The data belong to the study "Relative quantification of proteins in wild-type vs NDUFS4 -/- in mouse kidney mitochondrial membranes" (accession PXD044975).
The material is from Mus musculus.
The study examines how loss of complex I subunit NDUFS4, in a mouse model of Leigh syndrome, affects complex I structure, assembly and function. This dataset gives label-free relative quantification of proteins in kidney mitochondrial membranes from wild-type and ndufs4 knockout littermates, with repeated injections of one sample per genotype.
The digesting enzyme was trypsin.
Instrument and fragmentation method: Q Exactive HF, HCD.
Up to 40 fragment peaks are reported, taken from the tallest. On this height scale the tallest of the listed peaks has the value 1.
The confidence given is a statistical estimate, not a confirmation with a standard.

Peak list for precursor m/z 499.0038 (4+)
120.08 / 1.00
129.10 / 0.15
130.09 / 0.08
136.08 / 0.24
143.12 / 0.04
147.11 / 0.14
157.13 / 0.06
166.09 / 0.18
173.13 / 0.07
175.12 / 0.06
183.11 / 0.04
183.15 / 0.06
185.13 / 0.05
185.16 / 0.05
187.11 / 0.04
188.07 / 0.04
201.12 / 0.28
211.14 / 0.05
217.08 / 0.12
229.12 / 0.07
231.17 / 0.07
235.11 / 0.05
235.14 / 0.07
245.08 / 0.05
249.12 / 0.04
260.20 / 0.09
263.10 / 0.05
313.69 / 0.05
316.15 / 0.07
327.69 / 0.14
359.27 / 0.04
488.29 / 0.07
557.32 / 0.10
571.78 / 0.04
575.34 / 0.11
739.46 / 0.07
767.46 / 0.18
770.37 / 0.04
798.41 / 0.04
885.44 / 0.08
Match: FDAHKLDISDEFSEVIK - 0.90
Formula: C90H137N21O30 | Precursor mass error: +1.0 ppm | Matched intensity: 43% | Backbone bonds with an ion: 6 of 16 | Peptide ends: one end was not made by the enzyme
Peaks accounted for:
120.08,immonium F
129.10,y_1-H2O
130.09,y_1-NH3
147.11,y_1
235.11,a_2
260.20,y_2
263.10,b_2
316.15,internal DIS
359.27,y_3
571.78,b_10 2+
575.34,y_5